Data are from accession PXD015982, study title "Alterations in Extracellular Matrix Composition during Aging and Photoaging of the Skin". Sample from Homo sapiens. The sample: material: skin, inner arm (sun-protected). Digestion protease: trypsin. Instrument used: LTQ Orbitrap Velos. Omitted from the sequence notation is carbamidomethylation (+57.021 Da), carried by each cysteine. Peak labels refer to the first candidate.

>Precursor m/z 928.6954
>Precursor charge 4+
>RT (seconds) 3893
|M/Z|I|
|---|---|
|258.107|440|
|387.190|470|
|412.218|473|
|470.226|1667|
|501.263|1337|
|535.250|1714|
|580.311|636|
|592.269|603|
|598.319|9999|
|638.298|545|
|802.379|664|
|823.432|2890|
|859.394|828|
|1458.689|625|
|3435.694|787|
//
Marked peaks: no assignments
Peptide matches: none found
Precursor neutral mass: 3710.752 Da